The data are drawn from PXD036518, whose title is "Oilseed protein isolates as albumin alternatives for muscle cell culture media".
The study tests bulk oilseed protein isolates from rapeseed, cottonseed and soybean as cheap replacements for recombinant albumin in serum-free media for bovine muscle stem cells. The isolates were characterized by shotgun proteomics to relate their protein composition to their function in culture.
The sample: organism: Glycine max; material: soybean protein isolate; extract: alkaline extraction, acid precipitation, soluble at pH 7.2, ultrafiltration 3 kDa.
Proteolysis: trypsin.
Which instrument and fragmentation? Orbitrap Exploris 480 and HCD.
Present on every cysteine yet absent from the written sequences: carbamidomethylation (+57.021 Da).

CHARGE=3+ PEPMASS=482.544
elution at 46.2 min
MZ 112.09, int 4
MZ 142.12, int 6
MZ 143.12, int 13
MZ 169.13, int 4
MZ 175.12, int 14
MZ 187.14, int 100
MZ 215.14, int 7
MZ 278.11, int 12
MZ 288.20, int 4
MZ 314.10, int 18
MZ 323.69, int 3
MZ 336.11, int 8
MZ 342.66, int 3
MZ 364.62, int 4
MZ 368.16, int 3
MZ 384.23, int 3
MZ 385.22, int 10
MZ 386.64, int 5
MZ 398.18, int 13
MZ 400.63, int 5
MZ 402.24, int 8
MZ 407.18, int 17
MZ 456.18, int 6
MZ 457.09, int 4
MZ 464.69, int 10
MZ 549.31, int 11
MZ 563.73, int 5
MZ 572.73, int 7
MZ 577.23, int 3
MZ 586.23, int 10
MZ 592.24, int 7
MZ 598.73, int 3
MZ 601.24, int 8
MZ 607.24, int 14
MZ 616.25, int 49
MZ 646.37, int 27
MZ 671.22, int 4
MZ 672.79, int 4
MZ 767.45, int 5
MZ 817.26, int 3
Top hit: TISSEDEPFNLR with a calcium ion in place of two protons (+37.947 Da) (unlocalised)
Match probability: 0.90
Interpreted peaks:
- y1, 175.12
- y2, 288.20
- y3, 402.24
- y4, 549.31
- y5, 646.37
- y5++, 323.69
- y7++, 464.69
- y9++, 572.73
- y10++, 616.25
- y11++, 672.79
- b2, 215.14
- b6, 671.22
- y3-NH3, 385.22
- y7-NH3++, 456.18
- y9-H2O++, 563.73
- y10-H2O++, 607.24
- a2, 187.14
- internal SSED(ca), 457.09
- immonium R-NH3, 112.09